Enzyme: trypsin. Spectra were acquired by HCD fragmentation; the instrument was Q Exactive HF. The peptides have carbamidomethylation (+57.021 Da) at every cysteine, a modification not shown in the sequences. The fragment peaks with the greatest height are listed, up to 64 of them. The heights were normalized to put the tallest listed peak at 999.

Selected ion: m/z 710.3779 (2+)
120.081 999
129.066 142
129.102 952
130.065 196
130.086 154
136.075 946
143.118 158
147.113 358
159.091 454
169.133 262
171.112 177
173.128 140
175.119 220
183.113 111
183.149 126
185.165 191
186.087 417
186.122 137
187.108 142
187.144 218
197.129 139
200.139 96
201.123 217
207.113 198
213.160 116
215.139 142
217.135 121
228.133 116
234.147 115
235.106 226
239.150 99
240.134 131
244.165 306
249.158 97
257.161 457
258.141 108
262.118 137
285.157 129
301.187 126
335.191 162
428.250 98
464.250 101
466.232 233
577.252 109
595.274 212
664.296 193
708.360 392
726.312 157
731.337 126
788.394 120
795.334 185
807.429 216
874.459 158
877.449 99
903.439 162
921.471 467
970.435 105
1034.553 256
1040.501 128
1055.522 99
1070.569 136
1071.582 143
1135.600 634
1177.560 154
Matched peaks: 147.113 y(1)+, 234.147 y(2)+, 335.191 y(3)+, 466.232 y(4)+, 595.274 y(5)+, 708.360 y(6)+, 807.429 y(7)+, 921.471 y(8)+, 1034.553 y(9)+, 1135.600 y(10)+, 129.066 b(2)+, 186.087 b(3)+, 285.157 b(4)+, 129.102 y(1)-H2O+, 130.086 y(1)-NH3+, 257.161 a(4)+, 228.133 AGV internal, 428.250 VTLN internal
Proposed peptides:
1. GAGVTLNVLEMTSK [confident, 99%]
PTMs: none | Molecular formula: C60H106N16O21S | Mass error: -1.9 ppm | Explained intensity: 38% | Cleavages seen: 12 of 13 | Neutral mass: 1418.741 Da | Order not shown by the fragments: G1-A2